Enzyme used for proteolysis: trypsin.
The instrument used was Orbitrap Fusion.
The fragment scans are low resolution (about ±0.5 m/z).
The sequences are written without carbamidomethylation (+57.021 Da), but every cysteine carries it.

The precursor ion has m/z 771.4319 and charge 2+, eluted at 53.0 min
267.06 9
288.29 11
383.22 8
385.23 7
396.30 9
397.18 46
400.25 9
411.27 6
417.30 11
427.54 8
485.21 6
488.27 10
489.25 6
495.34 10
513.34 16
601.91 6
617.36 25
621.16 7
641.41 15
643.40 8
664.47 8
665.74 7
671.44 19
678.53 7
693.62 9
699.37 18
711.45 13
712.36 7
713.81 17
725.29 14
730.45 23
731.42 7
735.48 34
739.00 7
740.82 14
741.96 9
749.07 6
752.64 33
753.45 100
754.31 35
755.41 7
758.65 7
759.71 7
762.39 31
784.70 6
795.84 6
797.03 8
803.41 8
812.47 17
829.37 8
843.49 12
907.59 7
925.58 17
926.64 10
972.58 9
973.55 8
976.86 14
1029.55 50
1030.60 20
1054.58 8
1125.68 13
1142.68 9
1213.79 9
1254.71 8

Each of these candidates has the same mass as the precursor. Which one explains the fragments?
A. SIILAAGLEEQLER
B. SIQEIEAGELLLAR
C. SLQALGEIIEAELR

Option C. The matched b and y ions number 7 for A, 2 for B and 19 for C.

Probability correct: 99%
Explained peaks: y2 at 288.29; y3 at 417.30; y4 at 488.27; y5 at 617.36; y6 at 730.45; y7 at 843.49; y8 at 972.58; y9 at 1029.55; y10 at 1142.68; y11 at 1213.79; b4 at 400.25; b5 at 513.34; b7 at 699.37; b8 at 812.47; b9 at 925.58; b10 at 1054.58; b11 at 1125.68; b12 at 1254.71; b4-NH3 at 383.22; b5-H2O at 495.34; b9-H2O at 907.59; a5 at 485.21; y12++ or a7 at 671.44; parent-H2O++ at 762.39; y6 isotope at 731.42; b9 isotope at 926.64; y9 isotope at 1030.60